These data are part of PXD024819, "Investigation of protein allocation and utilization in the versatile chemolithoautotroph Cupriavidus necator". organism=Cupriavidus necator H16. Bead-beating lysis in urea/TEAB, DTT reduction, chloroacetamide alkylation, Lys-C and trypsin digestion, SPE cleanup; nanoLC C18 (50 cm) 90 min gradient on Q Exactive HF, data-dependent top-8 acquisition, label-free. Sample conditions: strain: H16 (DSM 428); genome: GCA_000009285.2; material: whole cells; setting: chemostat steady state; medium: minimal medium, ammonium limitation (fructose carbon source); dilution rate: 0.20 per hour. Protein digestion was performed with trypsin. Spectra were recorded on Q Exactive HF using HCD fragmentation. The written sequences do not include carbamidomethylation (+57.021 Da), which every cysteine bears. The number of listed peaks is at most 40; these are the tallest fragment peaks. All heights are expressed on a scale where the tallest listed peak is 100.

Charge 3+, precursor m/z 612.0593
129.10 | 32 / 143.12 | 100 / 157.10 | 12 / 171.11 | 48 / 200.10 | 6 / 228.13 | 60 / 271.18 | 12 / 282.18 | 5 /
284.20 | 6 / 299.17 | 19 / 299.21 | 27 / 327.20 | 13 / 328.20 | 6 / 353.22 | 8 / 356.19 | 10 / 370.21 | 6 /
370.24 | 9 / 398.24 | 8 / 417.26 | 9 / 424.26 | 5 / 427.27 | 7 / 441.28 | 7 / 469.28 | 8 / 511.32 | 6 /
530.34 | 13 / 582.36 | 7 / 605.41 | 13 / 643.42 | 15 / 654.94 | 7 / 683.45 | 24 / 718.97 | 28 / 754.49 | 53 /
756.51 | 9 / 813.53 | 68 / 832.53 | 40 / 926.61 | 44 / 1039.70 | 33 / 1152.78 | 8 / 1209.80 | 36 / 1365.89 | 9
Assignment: AVGVAAGVGLLIGLLLNRK [99%]
Chemical formula: C84H152N24O21; Calculated mass: 1833.1564 Da; Error: -0.2 ppm; Backbone bonds with an ion: 15 of 18; Neutral mass: 1833.156 Da
Peaks accounted for:
- 129.10: y1-H2O
- 143.12: a2
- 157.10: VG internal
- 171.11: b2
- 200.10: AAG internal
- 228.13: b3
- 284.20: GLL internal
- 299.17: GVAA internal
- 299.21: a4
- 327.20: b4
- 370.24: y6-NH3^2+
- 398.24: b5
- 417.26: y3
- 441.28: a6
- 469.28: b6
- 530.34: y4
- 605.41: y11^2+
- 643.42: y5
- 654.94: y12^2+
- 683.45: y13^2+
- 718.97: y14^2+
- 754.49: y15^2+
- 756.51: y6
- 813.53: y7
- 832.53: y17^2+
- 926.61: y8
- 1039.70: y9
- 1152.78: y10
- 1209.80: y11
- 1365.89: y13